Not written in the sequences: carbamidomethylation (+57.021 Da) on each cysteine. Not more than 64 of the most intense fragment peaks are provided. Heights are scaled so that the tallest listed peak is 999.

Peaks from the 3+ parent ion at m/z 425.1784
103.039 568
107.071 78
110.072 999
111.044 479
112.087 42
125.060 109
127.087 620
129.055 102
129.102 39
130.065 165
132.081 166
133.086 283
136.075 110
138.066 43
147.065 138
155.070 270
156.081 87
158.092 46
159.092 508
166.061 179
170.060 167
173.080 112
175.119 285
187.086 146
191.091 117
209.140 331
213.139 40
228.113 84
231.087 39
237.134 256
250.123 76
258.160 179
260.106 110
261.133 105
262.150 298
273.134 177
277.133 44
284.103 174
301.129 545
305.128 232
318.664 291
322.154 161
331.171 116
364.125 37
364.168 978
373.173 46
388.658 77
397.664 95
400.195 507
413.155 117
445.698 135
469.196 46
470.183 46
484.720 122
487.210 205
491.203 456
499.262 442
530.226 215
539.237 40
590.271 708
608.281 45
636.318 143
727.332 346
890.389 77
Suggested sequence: VWYHVCS[Phospho]SR (fairly confident, 90%)
PTMs: phosphorylation on S7 | Elemental formula: C53H77N16O17PS | Calculated monoisotopic mass: 1272.5111 Da | Share of listed intensity explained: 44% | Bond coverage: 3 of 8 | Protein match: ATP-dependent RNA helicase DDX1 (DDX1, Q92499) | Residues: 626-634 | Measured neutral mass: 1272.513 Da
Peak assignments: [(110.07, "imm. H"), (112.09, "imm. R-NH3"), (136.08, "imm. Y"), (158.09, "y1-NH3"), (159.09, "imm. W"), (175.12, "y1"), (258.16, "a2"), (262.15, "y2"), (331.17, "y3-H3PO4"), (364.17, "y6-H3PO4++"), (400.20, "int. YHV"), (413.16, "y6++"), (445.70, "y7-H3PO4++"), (487.21, "int. WYH"), (491.20, "y4-H3PO4"), (590.27, "y5-H3PO4"), (727.33, "y6-H3PO4"), (890.39, "y7-H3PO4")]

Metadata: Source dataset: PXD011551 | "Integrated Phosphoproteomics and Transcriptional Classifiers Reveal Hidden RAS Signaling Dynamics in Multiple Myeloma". Sample organism: Homo sapiens. Recorded for this sample: health: multiple myeloma; strain: AMO-1; extract: phosphopeptide enrichment (Fe3+-IMAC). Protease: trypsin. Spectra from Q Exactive Plus, fragmentation method HCD.